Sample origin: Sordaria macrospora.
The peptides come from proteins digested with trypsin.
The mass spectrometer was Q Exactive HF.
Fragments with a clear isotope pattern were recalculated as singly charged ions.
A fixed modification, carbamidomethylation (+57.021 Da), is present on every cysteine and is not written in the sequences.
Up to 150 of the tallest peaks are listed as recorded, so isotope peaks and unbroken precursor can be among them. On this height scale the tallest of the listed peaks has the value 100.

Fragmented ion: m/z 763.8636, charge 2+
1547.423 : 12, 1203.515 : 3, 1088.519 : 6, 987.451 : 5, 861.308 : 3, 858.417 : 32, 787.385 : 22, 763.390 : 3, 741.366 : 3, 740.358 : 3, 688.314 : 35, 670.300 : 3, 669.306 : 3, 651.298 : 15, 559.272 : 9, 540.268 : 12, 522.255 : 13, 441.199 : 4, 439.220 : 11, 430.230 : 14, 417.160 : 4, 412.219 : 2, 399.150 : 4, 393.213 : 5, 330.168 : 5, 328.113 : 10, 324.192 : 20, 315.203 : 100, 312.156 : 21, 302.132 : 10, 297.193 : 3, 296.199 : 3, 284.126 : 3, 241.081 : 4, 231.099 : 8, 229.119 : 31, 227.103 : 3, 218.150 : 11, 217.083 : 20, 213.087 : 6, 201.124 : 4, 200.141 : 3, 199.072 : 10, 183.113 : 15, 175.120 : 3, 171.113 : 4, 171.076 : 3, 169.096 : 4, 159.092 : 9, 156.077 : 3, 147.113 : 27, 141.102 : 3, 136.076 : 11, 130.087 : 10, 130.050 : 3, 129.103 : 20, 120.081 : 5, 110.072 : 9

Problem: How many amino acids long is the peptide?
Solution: It contains 14 residues.

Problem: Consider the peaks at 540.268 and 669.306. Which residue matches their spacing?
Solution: Subtraction gives 129.038, which matches the residue mass of glutamate (E) (129.043).

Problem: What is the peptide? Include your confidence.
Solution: {"[Gln->pyro-Glu]-QVLDTEAVEEDPAK": "very high, 99%"}

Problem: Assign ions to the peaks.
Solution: 315.20 -> y3 | 688.31 -> y6 | 858.42 -> y8 | 229.12 -> internal LD | 147.11 -> y1 | 787.39 -> y7 | 312.16 -> internal LDT-H2O | 217.08 -> internal DT | 324.19 -> b3 | 129.10 -> y1-H2O | 651.30 -> b6-H2O | 183.11 -> a2 | 430.23 -> y4 | 522.26 -> b5-H2O | 540.27 -> b5 | 439.22 -> b4 | 218.15 -> y2 | 130.09 -> y1-NH3 | 199.07 -> internal DT-H2O | 559.27 -> y5 | 231.10 -> internal TE | 213.09 -> internal DP | 1088.52 -> y10 | 330.17 -> internal LDT | 171.11 -> internal AV | 169.10 -> internal PA | 417.16 -> internal DTEA | 201.12 -> y2-NH3 | 297.19 -> y3-H2O | 141.10 -> internal PA-CO | 670.30 -> y6-H2O | 284.13 -> internal DPA | 669.31 -> b6 | 200.14 -> y2-H2O | 296.20 -> a3 | 412.22 -> y4-H2O

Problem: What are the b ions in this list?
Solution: b3, b4, b5 and b6.

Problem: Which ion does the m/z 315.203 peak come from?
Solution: The m/z 315.203 peak is y3, meaning the last 3 residues (PAK), charge 1+.